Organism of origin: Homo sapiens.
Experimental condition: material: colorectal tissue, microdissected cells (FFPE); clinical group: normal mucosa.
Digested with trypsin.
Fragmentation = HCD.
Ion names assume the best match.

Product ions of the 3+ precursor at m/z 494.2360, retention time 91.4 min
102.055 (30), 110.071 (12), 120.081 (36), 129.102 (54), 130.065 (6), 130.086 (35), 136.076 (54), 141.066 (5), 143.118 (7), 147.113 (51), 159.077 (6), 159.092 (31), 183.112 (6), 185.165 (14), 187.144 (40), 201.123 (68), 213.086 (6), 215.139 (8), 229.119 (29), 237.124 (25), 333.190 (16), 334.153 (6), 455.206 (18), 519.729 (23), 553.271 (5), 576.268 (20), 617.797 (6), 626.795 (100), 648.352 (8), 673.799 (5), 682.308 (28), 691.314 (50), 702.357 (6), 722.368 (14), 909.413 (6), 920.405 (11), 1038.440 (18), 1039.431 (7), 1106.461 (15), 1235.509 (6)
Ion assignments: 147.11 -> y1 | 333.19 -> y2 | 909.41 -> y6 | 455.21 -> y6++ | 1038.44 -> y7 | 519.73 -> y7++ | 576.27 -> y8++ | 626.80 -> y9++ | 691.31 -> y10++ | 229.12 -> b2 | 129.10 -> y1-H2O | 130.09 -> y1-NH3 | 617.80 -> y9-H2O++ | 682.31 -> y10-H2O++ | 201.12 -> a2 | 187.14 -> int(TL-CO) | 215.14 -> int(TL) | 102.06 -> imm(E) | 159.09 -> imm(W)
Assignment: VETLEC(cam)REMWK - 99%
Mods: carbamidomethylation on C6; Formula: C63H101N17O20S2; Backbone bonds with an ion: 7 of 10; Source protein: Signal-transducing adaptor protein 2 (STAP2, Q9UGK3); Organism: Homo sapiens; Observed mass: 1479.686 Da; Stretches of unproven order: C6-M9